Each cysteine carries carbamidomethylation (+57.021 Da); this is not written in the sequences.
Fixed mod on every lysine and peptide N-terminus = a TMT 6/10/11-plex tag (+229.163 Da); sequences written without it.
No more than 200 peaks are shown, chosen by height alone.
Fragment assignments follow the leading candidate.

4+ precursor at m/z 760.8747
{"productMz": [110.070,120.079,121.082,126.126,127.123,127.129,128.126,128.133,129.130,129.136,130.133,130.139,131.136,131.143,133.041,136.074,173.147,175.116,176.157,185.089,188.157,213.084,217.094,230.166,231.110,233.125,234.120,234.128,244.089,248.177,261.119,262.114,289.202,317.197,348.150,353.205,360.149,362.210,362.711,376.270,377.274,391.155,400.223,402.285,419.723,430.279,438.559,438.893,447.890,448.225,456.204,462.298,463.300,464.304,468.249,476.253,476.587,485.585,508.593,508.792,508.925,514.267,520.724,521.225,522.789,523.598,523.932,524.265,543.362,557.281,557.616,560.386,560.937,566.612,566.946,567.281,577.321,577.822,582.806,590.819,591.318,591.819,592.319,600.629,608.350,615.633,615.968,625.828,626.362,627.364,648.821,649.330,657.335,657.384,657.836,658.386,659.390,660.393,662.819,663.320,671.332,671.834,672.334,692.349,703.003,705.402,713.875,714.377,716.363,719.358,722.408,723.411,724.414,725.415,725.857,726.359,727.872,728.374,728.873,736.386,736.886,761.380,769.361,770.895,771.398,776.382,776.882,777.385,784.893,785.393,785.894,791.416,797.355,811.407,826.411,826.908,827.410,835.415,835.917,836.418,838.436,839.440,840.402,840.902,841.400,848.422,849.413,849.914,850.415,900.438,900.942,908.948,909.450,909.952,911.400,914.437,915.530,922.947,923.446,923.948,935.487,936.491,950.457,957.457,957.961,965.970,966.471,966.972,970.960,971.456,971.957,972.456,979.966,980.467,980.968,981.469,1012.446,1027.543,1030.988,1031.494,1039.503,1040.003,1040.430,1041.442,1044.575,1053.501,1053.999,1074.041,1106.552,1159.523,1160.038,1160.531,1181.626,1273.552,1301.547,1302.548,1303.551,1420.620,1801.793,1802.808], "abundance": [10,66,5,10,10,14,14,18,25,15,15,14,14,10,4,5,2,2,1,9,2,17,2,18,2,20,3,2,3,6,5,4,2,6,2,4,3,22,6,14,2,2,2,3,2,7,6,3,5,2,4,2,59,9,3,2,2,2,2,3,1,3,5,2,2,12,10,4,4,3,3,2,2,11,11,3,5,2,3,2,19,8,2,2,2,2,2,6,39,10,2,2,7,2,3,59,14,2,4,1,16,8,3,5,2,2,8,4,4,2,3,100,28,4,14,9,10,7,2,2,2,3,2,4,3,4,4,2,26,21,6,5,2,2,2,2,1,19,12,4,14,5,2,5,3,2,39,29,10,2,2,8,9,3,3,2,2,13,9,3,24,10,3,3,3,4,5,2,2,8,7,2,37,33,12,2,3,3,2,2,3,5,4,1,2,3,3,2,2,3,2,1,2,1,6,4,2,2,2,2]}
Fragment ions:
376.270: y1
463.300: y2
626.362: y3
723.411: y4
362.210: y4^2
838.436: y5
419.723: y5^2
935.487: y6
468.249: y6^2
317.197: b1
430.279: b2
543.362: b3
658.386: b4
915.530: b6
1044.575: b7
522.789: b7^2
1181.626: b8
591.318: b8^2
671.332: b9^2
447.890: b9^3
727.872: b10^2
485.585: b10^3
784.893: b11^2
523.598: b11^3
849.413: b12^2
566.612: b12^3
922.947: b13^2
615.633: b13^3
979.966: b14^2
1053.501: b15^2
608.350: y3-H2O
705.402: y4-H2O
353.205: y4-H2O^2
1027.543: b7-NH3
582.806: b8-NH3^2
662.819: b9-NH3^2
719.358: b10-NH3^2
776.382: b11-NH3^2
840.402: b12-H2O^2
840.902: b12-NH3^2
914.437: b13-NH3^2
970.960: b14-H2O^2
971.456: b14-NH3^2
289.202: a1
402.285: a2
185.089: internal PD-CO
213.084: internal PD
233.125: internal PY-CO
234.120: internal FN-CO
244.089: internal NE
261.119: internal PY
262.114: internal FN
348.150: internal PYS
360.149: internal FPD
391.155: internal NEF
110.070: Imm-H
120.079: Imm-F
133.041: Imm-C(cam)
136.074: Imm-Y
230.166: intact tag
126.126: reporter ion
127.123: reporter ion
127.129: reporter ion
128.126: reporter ion
128.133: reporter ion
129.130: reporter ion
129.136: reporter ion
130.133: reporter ion
130.139: reporter ion
131.136: reporter ion
131.143: reporter ion
121.082: Imm-F M+1
234.128: internal PY-CO M+1
362.711: y4^2 M+1
377.274: y1 M+1
448.225: b9^3 M+1
464.304: y2 M+1
523.932: b11^3 M+1
524.265: b11^3 M+2
566.946: b12^3 M+1
567.281: b12^3 M+2
591.819: b8^2 M+1
592.319: b8^2 M+2
615.968: b13^3 M+1
627.364: y3 M+1
659.390: b4 M+1
660.393: b4 M+2
663.320: b9-NH3^2 M+1
671.834: b9^2 M+1
672.334: b9^2 M+2
724.414: y4 M+1
725.415: y4 M+2
728.374: b10^2 M+1
728.873: b10^2 M+2
776.882: b11-NH3^2 M+1
777.385: b11-NH3^2 M+2
785.393: b11^2 M+1
785.894: b11^2 M+2
839.440: y5 M+1
841.400: b12-NH3^2 M+1
849.914: b12^2 M+1
850.415: b12^2 M+2
923.446: b13^2 M+1
923.948: b13^2 M+2
936.491: y6 M+1
971.957: b14-NH3^2 M+1
972.456: b14-NH3^2 M+2
980.467: b14^2 M+1
980.968: b14^2 M+2
981.469: b14^2 M+3
1053.999: b15^2 M+1
Candidate: SLLDTREHCLNEFNFPDPYSK (0.99)
Formula: C130[13C]8H208N32[15N]2O41S
Error: -15.4 ppm
Cleavages seen: 19 of 20
Species: Mus musculus
Precursor neutral mass: 3039.470 Da

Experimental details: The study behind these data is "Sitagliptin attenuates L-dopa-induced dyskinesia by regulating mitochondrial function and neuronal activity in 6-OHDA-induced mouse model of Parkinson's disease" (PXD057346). Source organism: Mus musculus. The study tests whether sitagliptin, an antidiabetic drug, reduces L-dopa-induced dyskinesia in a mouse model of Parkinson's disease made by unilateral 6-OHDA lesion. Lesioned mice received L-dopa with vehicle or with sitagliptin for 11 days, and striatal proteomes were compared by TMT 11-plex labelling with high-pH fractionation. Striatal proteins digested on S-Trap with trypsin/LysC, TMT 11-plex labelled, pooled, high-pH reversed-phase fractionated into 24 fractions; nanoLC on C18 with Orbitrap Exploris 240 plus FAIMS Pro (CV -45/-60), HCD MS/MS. Recorded for this sample: run type: fraction series; material: striatum; mixed conditions: vehicle + L-dopa and sitagliptin + L-dopa; fraction: fraction 05. The protease here was trypsin. How were the spectra acquired? On Orbitrap Exploris 240, using HCD.